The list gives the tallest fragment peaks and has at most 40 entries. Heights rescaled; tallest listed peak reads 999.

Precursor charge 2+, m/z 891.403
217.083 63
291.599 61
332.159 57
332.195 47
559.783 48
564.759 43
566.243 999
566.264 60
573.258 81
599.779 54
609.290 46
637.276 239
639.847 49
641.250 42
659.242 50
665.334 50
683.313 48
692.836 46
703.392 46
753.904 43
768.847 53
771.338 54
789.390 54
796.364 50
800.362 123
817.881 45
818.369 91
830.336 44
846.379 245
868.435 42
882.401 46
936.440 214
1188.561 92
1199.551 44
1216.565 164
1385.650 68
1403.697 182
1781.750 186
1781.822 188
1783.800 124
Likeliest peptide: WGLPNDYPTTAPAYSE
Est. probability: 90%
Other possibilities: none
Mods: none
Elemental formula: C82H112N18O27
Theoretical neutral mass: 1780.7944 Da
Bonds covered: 4 of 15
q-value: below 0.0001
Protein's organism: Caulobacter vibrioides
Measured neutral mass: 1780.791 Da
Peptide ends: one end was not made by the enzyme
Order not shown by the fragments: W1-D6, P8-T10, P12-E16
Fragment annotation:
* 217.083 = y2-H2O+
* 332.159 = int PAY
* 566.243 = y5+
* 637.276 = y6+
* 683.313 = b6+
* 846.379 = b7+
* 882.401 = prec-H2O++
* 936.440 = y9+
* 1188.561 = a11+
* 1199.551 = b11-NH3+
* 1216.565 = b11+

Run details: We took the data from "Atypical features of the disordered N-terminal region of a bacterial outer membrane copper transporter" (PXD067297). Sample: Caulobacter vibrioides NA1000. Conditions of this sample: strain: NA1000; medium: PYE. The digesting enzyme was trypsin. Instrument: timsTOF Pro.